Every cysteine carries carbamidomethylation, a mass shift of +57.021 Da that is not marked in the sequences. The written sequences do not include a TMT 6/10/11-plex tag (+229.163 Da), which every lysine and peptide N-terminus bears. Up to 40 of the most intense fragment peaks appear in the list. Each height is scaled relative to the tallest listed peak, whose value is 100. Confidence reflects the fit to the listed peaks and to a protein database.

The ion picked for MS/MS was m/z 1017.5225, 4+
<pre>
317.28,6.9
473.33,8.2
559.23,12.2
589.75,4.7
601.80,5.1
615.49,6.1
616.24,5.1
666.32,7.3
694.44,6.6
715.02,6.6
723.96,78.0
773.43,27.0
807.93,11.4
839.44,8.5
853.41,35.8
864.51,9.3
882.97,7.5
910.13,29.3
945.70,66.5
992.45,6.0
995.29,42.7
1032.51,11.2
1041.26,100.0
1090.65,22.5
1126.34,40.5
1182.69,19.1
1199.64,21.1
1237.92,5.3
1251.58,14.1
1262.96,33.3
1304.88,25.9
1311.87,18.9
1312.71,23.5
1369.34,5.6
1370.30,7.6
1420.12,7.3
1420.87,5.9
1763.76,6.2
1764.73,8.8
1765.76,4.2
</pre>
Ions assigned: none
Sequence: no peptide assigned

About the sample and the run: organism=Saccharomyces cerevisiae. Yeast proteome changes during the heat shock response were quantified with TMT 2-plex labelling to assess the precision of peptide-level quantitation using multinotch MS3. Each labelled mix combines two conditions, was fractionated by basic-pH reversed-phase chromatography, and was analysed as a series of fractions; three such experiments were run. The fragment scans are low resolution (about ±0.5 m/z).